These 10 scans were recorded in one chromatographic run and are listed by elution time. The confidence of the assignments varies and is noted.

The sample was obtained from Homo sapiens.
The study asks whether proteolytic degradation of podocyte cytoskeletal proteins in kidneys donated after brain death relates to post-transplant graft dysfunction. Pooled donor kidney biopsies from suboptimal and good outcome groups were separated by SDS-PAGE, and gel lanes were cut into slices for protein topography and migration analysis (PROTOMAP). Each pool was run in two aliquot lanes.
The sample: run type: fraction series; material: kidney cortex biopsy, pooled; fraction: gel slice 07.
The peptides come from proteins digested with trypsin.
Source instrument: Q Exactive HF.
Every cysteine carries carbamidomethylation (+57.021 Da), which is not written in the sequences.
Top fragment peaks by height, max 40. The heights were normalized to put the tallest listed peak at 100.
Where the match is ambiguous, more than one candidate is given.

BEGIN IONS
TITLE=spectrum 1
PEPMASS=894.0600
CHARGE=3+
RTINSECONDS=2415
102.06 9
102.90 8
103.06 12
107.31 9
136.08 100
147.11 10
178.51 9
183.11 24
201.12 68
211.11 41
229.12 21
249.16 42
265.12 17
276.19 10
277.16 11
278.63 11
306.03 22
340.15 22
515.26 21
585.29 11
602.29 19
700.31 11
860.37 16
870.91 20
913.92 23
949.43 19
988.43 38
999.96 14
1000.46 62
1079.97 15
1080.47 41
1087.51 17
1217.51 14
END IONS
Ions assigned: 147.11 [y1 +K] | 585.29 [y5] | 700.31 [y6 +D] | 913.92 [y16++] | 949.43 [y17++ +A] | 999.96 [y18++ +T] | 1079.97 [y19++ +C] | 229.12 [b2 +EV] | 1217.51 [y21-NH3++] | 211.11 [b2-H2O] | 340.15 [b3-H2O] | 102.06 [a1] | 201.12 [a2] | 136.08 [imm Y] | 1000.46 [y18++ M+1] | 1080.47 [y19++ M+1]
Candidate sequences:
  EVEYCTASGSWNDRQPVDSTSYK via the M+1 peak (90%)
Intensity explained: 61% | Protein's organism: Homo sapiens

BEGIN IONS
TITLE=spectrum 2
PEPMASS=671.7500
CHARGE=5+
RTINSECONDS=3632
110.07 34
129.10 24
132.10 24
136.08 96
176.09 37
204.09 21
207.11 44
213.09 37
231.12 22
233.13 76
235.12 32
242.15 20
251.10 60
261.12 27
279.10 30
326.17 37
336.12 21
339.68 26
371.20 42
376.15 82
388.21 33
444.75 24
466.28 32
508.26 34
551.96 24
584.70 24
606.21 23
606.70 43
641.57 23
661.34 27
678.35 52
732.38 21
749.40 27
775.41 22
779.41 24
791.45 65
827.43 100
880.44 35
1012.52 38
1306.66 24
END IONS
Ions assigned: none
Candidate sequences: not identified

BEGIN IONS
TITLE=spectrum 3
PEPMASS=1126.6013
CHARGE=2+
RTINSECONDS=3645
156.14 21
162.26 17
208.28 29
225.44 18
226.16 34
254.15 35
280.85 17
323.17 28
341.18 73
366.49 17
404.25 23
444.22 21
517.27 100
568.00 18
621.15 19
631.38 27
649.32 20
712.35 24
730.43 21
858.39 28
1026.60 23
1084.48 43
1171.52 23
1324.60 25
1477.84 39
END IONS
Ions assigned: 404.25 [y4] | 631.38 [y6 +VQ] | 1477.84 [y14] | 254.15 [b2 +(+26)-NL] | 341.18 [b3 +S] | 1324.60 [b12] | 712.35 [b13++ +V] | 323.17 [b3-H2O] | 226.16 [a2]
Candidate sequences:
  (+26)-NLSYEAAPSHEVVVVVQSVAK (35%)

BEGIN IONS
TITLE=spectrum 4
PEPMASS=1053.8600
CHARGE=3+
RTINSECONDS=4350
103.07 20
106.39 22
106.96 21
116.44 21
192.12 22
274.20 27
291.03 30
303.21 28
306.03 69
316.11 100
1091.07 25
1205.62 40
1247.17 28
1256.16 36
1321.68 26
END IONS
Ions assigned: 303.21 [y2 +RK] | 1091.07 [y20++] | 1205.62 [y23++ +GAT] | 1256.16 [y24++ +T] | 1247.17 [y24-H2O++]
Candidate sequences:
  ATEDCATGATGPELEAKVEEVVLEAIGDRK via the M+1 peak (60%)

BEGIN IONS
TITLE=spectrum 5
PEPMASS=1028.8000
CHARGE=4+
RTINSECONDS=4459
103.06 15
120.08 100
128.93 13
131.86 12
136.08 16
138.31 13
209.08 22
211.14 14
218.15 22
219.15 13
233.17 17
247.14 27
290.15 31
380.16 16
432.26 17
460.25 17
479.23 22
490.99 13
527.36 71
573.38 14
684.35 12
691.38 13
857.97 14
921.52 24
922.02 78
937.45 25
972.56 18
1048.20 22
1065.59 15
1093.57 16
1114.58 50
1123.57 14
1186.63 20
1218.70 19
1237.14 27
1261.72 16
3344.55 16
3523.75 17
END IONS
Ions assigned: 218.15 [y2 +AK] | 527.36 [y5 +PLV] | 1218.70 [y11] | 691.38 [y12++ +Y] | 1114.58 [y20++] | 290.15 [b3 +AAF] | 460.25 [b5 +IG] | 120.08 [imm F] | 136.08 [imm Y]
Candidate sequences:
  AAFIGIGLPEPNKDAIFQGLTQDQGFYTSKDFLPLVAK via the M+2 peak (50%)
  AAFIGIGLPEPN(deam)KDAIFQGLTQDQGFYTSKDFLPLVAK via the M+1 peak (5%)

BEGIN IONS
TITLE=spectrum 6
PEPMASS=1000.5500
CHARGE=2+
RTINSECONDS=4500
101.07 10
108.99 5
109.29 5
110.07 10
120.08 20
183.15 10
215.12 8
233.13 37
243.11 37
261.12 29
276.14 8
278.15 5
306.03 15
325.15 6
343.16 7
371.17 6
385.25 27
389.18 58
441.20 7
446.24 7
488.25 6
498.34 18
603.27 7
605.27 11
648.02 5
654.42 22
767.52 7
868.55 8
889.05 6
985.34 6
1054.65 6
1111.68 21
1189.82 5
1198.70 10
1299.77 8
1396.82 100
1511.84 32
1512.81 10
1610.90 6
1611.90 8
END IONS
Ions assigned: none
Candidate sequences: no confident match

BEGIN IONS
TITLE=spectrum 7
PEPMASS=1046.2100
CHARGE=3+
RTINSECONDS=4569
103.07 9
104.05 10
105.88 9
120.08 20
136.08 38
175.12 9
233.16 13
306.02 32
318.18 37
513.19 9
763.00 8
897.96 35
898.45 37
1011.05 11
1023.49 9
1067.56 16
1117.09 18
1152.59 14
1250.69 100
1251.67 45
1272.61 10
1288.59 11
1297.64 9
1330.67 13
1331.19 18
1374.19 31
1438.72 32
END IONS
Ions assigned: 175.12 [y1 +R] | 1067.56 [y18++] | 1117.09 [y19++ +V] | 1152.59 [y20++ +A] | 1250.69 [y22++ +PV] | 1330.67 [y23++ +C] | 1374.19 [y24++ +S] | 318.18 [b3 +LFG] | 233.16 [a2] | 120.08 [imm F] | 136.08 [imm Y]
Candidate sequences:
  LFGASCPVAVLSSFLTPERLPYQEAVQR via the M+1 peak (90%)
Intensity explained: 52% | Protein's organism: Homo sapiens

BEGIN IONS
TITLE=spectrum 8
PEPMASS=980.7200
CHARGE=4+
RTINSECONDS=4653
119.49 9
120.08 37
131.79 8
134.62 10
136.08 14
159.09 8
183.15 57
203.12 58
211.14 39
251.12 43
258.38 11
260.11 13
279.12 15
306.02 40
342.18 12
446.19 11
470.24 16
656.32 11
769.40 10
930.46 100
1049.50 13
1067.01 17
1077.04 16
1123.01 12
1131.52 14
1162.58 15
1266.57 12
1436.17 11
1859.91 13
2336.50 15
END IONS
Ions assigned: 1049.50 [y8] | 1162.58 [y9 +L] | 1859.91 [y15] | 930.46 [y15++] | 1067.01 [y17++ +CL] | 1131.52 [y18++ +E] | 1436.17 [y23++] | 279.12 [b2 +FM] | 1123.01 [y18-NH3++] | 251.12 [a2] | 183.15 [internal-PI-CO] | 211.14 [internal-PI] | 260.11 [internal-MQ] | 342.18 [internal-MPI] | 470.24 [internal-PIMQ] | 656.32 [internal-PIMQW] | 769.40 [internal-PIMQWL] | 120.08 [imm F] | 136.08 [imm Y] | 159.09 [imm W]
Candidate sequences:
  FMPIMQWLYFDALECLPEDKEVLTEDKCLQR via the M+2 peak (55%)
  FMPIMQ(deam)WLYFDALECLPEDKEVLTEDKCLQR via the M+1 peak (5%)

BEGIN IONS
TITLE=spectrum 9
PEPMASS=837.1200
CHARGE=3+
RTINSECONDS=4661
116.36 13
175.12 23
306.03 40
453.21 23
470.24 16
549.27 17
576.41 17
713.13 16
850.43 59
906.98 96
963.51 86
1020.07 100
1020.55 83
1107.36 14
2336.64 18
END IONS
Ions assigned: 175.12 [y1 +R] | 850.43 [y15++] | 906.98 [y16++ +L] | 963.51 [y17++ +L] | 1020.07 [y18++ +L] | 470.24 [b5] | 453.21 [b5-NH3]
Candidate sequences:
  LGNNALLLNSVMSAFRAEFIATR via the M+1 peak (60%)

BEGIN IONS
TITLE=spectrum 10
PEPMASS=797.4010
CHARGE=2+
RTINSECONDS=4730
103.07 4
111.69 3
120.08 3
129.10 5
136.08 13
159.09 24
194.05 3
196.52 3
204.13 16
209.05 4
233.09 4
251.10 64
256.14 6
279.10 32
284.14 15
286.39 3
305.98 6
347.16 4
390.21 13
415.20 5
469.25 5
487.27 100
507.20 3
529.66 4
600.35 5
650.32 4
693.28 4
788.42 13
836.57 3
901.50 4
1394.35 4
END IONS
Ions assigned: 204.13 [y2 +GK] | 390.21 [y3 +W] | 487.27 [y4 +P] | 600.35 [y5 +I] | 788.42 [y7 +TS] | 901.50 [y8 +L] | 279.10 [b2 +N(deam)Y] | 507.20 [b4 +LD] | 693.28 [b5 +W] | 129.10 [y1-H2O] | 469.25 [y4-H2O] | 251.10 [a2] | 256.14 [internal-PW-CO] | 284.14 [internal-PW] | 415.20 [internal-LDW] | 136.08 [imm Y] | 159.09 [imm W]
Candidate sequences:
  N(deam)YLDWLTSIPWGK (98%)
Intensity explained: 85% | Protein's organism: Homo sapiens